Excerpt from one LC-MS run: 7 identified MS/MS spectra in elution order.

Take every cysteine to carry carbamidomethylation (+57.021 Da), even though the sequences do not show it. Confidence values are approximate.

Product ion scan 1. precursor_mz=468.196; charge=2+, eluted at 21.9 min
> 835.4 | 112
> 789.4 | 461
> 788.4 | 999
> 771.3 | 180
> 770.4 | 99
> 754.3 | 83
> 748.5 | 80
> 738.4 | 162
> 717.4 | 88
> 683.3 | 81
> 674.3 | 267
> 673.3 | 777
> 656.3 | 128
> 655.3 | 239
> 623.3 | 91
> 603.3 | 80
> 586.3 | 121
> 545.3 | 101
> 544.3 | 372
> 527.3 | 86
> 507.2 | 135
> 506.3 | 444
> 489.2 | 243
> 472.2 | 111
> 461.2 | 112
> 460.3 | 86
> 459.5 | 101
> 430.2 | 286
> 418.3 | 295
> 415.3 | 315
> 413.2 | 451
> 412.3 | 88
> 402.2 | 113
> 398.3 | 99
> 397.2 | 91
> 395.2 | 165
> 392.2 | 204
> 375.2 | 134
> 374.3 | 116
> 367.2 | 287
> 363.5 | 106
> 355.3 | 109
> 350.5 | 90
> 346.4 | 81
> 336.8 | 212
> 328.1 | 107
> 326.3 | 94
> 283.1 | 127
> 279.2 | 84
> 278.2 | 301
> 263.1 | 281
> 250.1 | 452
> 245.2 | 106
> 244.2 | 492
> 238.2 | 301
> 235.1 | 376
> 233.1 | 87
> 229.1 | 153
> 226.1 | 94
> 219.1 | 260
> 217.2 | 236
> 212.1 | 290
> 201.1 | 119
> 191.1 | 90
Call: NYNNPNAE
Conf.: confident
Runners-up: n/a
Share of listed intensity explained: 41%; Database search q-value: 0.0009; Precursor neutral mass: 934.377 Da
Identified fragments: [(788.4, "b7"), (789.4, "b7 iso1"), (250.1, "a2"), (506.3, "b4"), (544.3, "y5"), (278.2, "b2"), (430.2, "y4"), (219.1, "y2"), (489.2, "b4-NH3"), (392.2, "b3"), (771.3, "b7-NH3"), (507.2, "b4 iso1"), (375.2, "b3-NH3"), (586.3, "b5-NH3"), (201.1, "y2-H2O"), (374.3, "b3-H2O"), (545.3, "y5 iso1"), (459.5, "parent-H2O++"), (770.4, "b7-H2O"), (717.4, "b6"), (527.3, "y5-NH3"), (603.3, "b5")]

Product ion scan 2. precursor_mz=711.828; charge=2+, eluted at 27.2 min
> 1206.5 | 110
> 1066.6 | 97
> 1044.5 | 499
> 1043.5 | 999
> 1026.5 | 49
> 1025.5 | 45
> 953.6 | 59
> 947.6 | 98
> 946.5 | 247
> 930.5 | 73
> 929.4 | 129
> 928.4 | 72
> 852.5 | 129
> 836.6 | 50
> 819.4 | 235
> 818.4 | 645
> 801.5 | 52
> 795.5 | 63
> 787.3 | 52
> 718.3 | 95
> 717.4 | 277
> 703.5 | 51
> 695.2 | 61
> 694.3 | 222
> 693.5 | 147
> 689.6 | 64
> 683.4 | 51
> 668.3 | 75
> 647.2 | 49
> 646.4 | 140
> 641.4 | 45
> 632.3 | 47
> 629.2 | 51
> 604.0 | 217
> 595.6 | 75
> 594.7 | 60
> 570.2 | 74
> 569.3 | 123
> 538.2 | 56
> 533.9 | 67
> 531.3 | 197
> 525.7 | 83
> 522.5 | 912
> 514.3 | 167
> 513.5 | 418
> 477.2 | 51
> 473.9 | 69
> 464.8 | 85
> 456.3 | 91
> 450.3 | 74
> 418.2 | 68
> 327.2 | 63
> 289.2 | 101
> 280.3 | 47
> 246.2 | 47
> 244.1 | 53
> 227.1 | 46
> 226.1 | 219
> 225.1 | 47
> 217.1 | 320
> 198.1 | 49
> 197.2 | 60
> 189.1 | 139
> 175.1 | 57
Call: SEYPQTADLENR
Conf.: confident
Runners-up: n/a
Share of listed intensity explained: 70%; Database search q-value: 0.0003; Precursor neutral mass: 1421.641 Da
Identified fragments: [(1043.5, "y9"), (522.5, "y9++"), (818.4, "y7"), (1044.5, "y9 iso1"), (513.5, "y9-H2O++"), (217.1, "b2"), (717.4, "y6"), (946.5, "y8"), (819.4, "y7 iso1"), (604.0, "y10++"), (531.3, "y4"), (646.4, "y5"), (189.1, "a2"), (929.4, "y8-NH3"), (1206.5, "y10"), (289.2, "y2"), (947.6, "y8 iso1"), (718.3, "y6 iso1"), (464.8, "y8-H2O++"), (668.3, "y11++"), (930.5, "y8-NH3 iso1"), (928.4, "y8-H2O"), (473.9, "y8++"), (418.2, "y3"), (175.1, "y1"), (477.2, "b4"), (1026.5, "y9-NH3"), (647.2, "y5 iso1"), (1025.5, "y9-H2O")]

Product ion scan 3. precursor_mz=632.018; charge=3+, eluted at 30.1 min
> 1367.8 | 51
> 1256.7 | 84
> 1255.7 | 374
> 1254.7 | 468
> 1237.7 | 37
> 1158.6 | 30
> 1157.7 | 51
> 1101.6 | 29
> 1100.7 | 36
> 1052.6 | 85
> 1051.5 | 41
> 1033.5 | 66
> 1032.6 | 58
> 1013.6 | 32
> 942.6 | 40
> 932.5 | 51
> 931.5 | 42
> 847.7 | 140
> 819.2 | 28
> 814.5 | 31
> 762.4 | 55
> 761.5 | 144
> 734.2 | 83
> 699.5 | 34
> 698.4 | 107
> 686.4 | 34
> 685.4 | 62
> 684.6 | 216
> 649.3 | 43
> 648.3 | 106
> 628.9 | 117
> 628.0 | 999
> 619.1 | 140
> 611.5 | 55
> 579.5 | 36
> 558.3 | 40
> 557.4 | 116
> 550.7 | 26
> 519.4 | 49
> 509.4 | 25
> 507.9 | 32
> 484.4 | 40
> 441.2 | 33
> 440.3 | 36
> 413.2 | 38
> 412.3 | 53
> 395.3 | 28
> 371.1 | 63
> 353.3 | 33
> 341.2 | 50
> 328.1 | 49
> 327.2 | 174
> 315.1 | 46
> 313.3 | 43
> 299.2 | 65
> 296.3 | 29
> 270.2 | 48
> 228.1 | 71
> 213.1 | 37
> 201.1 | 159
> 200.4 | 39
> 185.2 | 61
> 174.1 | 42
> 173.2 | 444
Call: TVGGIVLPGSAQEKPQQGK
Conf.: confident
Runners-up: n/a
Share of listed intensity explained: 60%; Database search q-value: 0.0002; Precursor neutral mass: 1893.032 Da
Identified fragments: [(628.0, "y12++"), (1254.7, "y12"), (173.2, "a2"), (1255.7, "y12 iso1"), (684.6, "y13++"), (201.1, "b2"), (619.1, "y12-H2O++"), (847.7, "y17++"), (557.4, "y5"), (734.2, "y14++"), (1367.8, "y13"), (1157.7, "y11"), (558.3, "y5 iso1"), (942.6, "y8"), (579.5, "y11++"), (1100.7, "y10"), (1013.6, "y9"), (814.5, "y7"), (1158.6, "y11 iso1"), (1101.6, "y10 iso1"), (819.2, "y16++"), (550.7, "y10++"), (509.4, "b6-H2O")]

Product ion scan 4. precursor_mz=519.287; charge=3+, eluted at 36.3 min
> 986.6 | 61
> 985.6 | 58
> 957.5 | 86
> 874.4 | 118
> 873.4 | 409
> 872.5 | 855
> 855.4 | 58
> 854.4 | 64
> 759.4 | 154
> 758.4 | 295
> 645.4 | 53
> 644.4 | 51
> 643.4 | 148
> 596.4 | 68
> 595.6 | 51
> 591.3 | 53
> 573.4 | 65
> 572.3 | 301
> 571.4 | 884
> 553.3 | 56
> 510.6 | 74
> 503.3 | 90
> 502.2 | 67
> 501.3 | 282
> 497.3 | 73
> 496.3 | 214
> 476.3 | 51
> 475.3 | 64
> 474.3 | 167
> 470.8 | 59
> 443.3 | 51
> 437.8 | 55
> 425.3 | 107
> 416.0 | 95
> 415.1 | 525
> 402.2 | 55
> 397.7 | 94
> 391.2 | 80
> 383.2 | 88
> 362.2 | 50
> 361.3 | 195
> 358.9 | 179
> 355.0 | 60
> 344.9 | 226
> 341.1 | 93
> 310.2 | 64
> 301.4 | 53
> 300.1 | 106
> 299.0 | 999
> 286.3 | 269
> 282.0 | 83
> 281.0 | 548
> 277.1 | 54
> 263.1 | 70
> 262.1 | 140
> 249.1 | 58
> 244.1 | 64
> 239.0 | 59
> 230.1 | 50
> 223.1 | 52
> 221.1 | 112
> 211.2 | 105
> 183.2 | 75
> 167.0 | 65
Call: RPELFDNIPLVDK
Conf.: confident
Runners-up: n/a
Share of listed intensity explained: 46%; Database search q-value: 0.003; Precursor neutral mass: 1554.839 Da
Identified fragments: [(571.4, "y5"), (872.5, "b7"), (873.4, "b7 iso1"), (572.3, "y5 iso1"), (758.4, "b6"), (286.3, "y5++"), (496.3, "b4"), (361.3, "y3"), (474.3, "y4"), (759.4, "b6 iso1"), (643.4, "b5"), (262.1, "y2"), (383.2, "b3"), (497.3, "b4 iso1"), (854.4, "b7-H2O"), (244.1, "y2-H2O"), (475.3, "y4 iso1"), (985.6, "b8"), (553.3, "y5-H2O"), (644.4, "b5 iso1"), (362.2, "y3 iso1")]

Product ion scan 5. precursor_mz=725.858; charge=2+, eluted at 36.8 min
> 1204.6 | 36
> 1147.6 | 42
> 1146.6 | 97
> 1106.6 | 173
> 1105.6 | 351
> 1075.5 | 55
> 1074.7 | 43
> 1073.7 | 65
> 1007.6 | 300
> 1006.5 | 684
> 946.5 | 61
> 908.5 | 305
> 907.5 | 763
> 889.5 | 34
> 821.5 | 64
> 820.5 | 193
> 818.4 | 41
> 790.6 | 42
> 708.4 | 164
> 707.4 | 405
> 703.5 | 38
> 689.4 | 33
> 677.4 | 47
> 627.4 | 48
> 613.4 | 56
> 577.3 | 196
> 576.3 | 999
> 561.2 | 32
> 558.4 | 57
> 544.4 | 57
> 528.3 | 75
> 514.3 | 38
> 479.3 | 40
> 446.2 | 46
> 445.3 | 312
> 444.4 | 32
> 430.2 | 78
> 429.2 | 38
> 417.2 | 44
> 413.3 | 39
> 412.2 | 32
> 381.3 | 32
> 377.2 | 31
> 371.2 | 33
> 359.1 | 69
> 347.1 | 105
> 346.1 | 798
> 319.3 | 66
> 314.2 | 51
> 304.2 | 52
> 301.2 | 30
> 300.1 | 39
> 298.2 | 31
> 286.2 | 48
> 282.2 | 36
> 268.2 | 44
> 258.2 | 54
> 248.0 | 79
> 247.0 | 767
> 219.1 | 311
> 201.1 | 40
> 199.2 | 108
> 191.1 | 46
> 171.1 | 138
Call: DMVVVSIMPCTAK
Conf.: confident
Runners-up: n/a
Share of listed intensity explained: 78%; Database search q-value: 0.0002; Precursor neutral mass: 1449.701 Da
Identified fragments: [(576.3, "y5"), (346.1, "b3"), (247.0, "b2"), (907.5, "y8"), (1006.5, "y9"), (707.4, "y6"), (1105.6, "y10"), (445.3, "b4"), (219.1, "a2"), (908.5, "y8 iso1"), (1007.6, "y9 iso1"), (577.3, "y5 iso1"), (820.5, "y7"), (1106.6, "y10 iso1"), (708.4, "y6 iso1"), (319.3, "y3"), (821.5, "y7 iso1"), (558.4, "y5-H2O"), (613.4, "b6-H2O"), (446.2, "b4 iso1"), (417.2, "a4"), (201.1, "y2-NH3"), (479.3, "y4"), (1204.6, "y11"), (889.5, "y8-H2O"), (689.4, "y6-H2O")]

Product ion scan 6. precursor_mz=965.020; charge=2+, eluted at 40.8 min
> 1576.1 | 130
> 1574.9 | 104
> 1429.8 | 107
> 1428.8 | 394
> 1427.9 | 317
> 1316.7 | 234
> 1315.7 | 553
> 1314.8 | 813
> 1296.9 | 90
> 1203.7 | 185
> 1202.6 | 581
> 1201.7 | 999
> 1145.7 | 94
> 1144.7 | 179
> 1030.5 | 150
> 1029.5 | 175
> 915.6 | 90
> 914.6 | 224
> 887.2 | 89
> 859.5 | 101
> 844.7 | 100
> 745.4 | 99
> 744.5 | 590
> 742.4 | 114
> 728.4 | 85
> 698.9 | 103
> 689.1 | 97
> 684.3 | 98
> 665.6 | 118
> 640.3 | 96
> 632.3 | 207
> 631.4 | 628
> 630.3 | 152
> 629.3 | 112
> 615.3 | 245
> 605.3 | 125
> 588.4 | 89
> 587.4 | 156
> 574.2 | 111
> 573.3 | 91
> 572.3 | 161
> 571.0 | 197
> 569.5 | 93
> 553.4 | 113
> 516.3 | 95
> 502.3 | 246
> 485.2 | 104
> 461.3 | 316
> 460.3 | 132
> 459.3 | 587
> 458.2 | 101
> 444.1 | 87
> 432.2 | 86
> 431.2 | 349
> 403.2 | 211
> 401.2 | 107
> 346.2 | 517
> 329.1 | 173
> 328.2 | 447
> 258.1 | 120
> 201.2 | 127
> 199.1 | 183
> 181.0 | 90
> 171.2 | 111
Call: GVPTFIIGDDAVIGLDQAK
Conf.: confident
Runners-up: n/a
Share of listed intensity explained: 58%; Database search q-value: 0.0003; Precursor neutral mass: 1928.025 Da
Identified fragments: [(1201.7, "y12"), (1314.8, "y13"), (631.4, "y6"), (744.5, "y7"), (1202.6, "y12 iso1"), (1315.7, "y13 iso1"), (346.2, "y3"), (328.2, "y3-H2O"), (1427.9, "y14"), (461.3, "y4"), (502.3, "b5"), (615.3, "b6"), (914.6, "y9"), (632.3, "y6 iso1"), (1144.7, "y11"), (1029.5, "y10"), (587.4, "a6"), (201.2, "y2-NH3"), (574.2, "y5"), (1574.9, "y15"), (745.4, "y7 iso1"), (1145.7, "y11 iso1"), (915.6, "y9 iso1"), (887.2, "y17++"), (728.4, "b7")]

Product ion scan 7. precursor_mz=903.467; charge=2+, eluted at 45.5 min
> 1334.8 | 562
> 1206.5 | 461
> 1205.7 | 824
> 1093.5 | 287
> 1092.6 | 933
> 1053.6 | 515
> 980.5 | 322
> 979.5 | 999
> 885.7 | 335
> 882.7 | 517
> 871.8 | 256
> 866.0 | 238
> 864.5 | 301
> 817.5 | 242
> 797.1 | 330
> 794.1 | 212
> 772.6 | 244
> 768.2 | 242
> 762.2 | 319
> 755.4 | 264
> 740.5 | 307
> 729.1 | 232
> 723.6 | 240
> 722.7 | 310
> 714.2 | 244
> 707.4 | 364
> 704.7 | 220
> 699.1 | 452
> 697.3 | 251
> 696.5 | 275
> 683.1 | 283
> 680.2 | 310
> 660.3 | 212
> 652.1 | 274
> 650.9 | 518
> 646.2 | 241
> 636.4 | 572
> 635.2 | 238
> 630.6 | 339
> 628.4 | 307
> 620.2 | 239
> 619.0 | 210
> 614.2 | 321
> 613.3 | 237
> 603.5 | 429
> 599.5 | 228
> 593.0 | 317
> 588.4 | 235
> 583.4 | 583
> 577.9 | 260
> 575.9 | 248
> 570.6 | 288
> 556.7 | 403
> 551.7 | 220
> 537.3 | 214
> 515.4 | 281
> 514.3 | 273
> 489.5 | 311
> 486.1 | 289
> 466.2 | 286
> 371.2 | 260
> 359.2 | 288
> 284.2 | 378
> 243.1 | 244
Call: ELTQELIDDIVAAYGR
Conf.: confident
Runners-up: n/a
Share of listed intensity explained: 31%; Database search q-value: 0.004; Precursor neutral mass: 1804.919 Da
Identified fragments: [(979.5, "y9"), (1092.6, "y10"), (1205.7, "y11"), (636.4, "y6"), (1334.8, "y12"), (1206.5, "y11 iso1"), (603.5, "y11++"), (980.5, "y9 iso1"), (864.5, "y8"), (1093.5, "y10 iso1"), (466.2, "y4"), (697.3, "b6-NH3"), (243.1, "b2"), (537.3, "y5")]

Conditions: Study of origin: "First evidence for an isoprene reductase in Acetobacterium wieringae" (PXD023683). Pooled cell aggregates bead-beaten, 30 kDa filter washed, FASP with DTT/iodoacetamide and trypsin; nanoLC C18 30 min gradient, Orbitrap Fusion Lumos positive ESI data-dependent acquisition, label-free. Sample details: organism: enrichment culture (Acetobacterium wieringae and Comamonas sp.); material: cells; medium: H2/bicarbonate minimal medium; treatment: isoprene; time: 10 days. Enzymatic digestion was performed using trypsin. Acquired on Orbitrap Fusion Lumos with HCD. The fragment scans are low resolution (about ±0.5 m/z).